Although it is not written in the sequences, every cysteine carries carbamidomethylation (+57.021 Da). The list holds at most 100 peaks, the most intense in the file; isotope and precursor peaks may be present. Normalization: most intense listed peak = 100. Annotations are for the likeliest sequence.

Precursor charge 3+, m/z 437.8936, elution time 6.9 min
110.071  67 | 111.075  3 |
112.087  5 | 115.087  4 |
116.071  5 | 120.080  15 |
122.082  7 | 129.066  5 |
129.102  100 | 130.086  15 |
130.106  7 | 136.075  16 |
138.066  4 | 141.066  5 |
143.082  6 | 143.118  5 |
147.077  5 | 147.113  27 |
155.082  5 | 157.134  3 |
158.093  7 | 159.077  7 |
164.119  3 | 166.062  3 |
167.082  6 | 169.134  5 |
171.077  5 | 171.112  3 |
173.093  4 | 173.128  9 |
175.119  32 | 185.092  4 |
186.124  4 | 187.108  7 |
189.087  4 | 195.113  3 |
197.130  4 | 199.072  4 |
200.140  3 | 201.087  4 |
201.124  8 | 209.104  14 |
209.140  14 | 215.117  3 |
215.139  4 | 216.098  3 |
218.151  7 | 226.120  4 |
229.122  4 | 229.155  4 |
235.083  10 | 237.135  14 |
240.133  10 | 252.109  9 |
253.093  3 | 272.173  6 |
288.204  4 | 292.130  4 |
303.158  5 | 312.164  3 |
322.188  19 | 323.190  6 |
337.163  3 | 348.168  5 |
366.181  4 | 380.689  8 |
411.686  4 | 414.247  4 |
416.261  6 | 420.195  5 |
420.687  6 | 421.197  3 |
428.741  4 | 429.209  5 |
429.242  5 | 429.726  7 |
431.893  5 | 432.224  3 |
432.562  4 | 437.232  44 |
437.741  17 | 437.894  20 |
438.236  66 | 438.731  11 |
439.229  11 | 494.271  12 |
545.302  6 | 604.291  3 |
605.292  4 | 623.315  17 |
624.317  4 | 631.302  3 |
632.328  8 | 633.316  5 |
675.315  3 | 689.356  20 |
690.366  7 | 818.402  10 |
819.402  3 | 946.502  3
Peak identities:
  175.119 y1
  288.204 y2
  416.261 y3
  545.302 y4
  632.328 y5
  689.356 y6
  818.402 y7
  946.502 y8
  237.135 b2
  366.181 b3
  494.271 b4
  623.315 b5
  312.164 b5++
  158.093 y1-NH3
  348.168 b3-H2O
  303.158 b5-H2O++
  209.140 a2
  431.893 parent-H2O+++
  437.894 parent+++
  110.071 H immonium
  112.087 R-NH3 immonium
  111.075 H immonium isotope
  432.224 parent-H2O+++ isotope
  432.562 parent-H2O+++ 2nd isotope
  624.317 b5 isotope
  819.402 y7 isotope
Likeliest peptide: HVEKEGSEQLR
Match probability: 0.99
PTMs: none
Molecular formula: C54H90N18O20
Monoisotopic mass: 1310.6579 Da
Matched intensity: 30%
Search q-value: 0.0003

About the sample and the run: Experimental condition: organism: human gut metagenome; material: feces (ex vivo cultured gut microbiota). Protease: trypsin. Precursors were fragmented using HCD; instrument: Orbitrap Exploris 480.